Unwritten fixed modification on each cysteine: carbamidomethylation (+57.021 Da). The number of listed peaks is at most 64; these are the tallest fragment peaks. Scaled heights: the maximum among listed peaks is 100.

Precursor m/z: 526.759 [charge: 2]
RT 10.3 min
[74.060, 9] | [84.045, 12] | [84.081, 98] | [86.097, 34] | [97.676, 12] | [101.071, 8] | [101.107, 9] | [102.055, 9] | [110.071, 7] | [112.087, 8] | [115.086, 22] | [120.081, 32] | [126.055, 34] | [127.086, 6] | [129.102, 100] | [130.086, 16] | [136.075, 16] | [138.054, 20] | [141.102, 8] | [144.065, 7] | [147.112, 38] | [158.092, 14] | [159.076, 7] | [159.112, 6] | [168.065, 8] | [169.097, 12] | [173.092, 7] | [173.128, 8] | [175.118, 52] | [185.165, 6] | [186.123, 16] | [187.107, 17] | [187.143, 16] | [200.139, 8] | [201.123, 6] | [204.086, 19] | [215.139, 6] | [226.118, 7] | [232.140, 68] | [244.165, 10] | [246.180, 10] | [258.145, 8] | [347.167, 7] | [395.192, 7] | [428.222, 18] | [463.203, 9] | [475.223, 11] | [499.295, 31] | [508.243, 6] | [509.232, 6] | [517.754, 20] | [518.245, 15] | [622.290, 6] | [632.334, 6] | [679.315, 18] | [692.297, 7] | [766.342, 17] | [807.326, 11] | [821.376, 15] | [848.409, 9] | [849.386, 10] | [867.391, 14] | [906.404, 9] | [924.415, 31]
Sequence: KGTSGFGAN[+0.9840]GR
Conf.: 99%
Mods: deamidation on N9
Bond coverage: 9 of 10
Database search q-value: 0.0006
Measured neutral mass: 1051.503 Da
Marked peaks: 74.060 is imm T | 84.081 is imm K-17 | 101.107 is a1 | 112.087 is imm R-17 | 120.081 is imm F | 158.092 is y1-17 | 169.097 is b2-17 | 175.118 is y1 | 186.123 is b2 | 232.140 is y2 | 347.167 is y3 | 475.223 is y5 | 517.754 is precursor-18^2 | 518.245 is precursor-17^2 | 622.290 is y6 | 679.315 is y7 | 766.342 is y8 | 821.376 is b9 | 849.386 is y9-18 | 867.391 is y9 | 906.404 is y10-18 | 924.415 is y10

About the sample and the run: The protease used was trypsin. Instrument = Q Exactive Plus; fragmentation = HCD.